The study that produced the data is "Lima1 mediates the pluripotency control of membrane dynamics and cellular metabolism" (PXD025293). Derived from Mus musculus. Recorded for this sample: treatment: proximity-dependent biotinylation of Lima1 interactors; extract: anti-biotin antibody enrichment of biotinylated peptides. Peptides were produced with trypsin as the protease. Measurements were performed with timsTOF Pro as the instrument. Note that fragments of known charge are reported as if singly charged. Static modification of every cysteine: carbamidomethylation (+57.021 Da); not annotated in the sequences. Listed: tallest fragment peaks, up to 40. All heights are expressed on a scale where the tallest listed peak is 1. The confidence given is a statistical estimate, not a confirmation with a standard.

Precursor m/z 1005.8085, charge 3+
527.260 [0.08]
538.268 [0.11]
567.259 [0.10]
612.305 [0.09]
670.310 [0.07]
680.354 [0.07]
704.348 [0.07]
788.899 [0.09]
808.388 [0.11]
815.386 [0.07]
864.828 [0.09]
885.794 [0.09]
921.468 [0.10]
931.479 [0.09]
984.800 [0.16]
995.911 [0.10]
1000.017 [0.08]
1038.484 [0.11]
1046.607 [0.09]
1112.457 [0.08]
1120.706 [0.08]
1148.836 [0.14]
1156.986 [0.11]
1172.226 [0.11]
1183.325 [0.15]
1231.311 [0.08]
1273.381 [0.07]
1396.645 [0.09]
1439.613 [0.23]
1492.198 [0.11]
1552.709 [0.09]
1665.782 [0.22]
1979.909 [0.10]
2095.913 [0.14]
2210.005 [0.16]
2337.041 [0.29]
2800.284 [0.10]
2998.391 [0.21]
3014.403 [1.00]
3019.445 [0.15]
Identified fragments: 788.899 is y13++; 1439.613 is b12; 1552.709 is b13; 1665.782 is b14
Suggested sequence: SEVYAEEENYKPLLTEEENLQCISK
Assignment confidence: toss-up, 60%
Alternative assignments: another sequence or form (toss-up, 40%)
Neutral mass: 3014.404 Da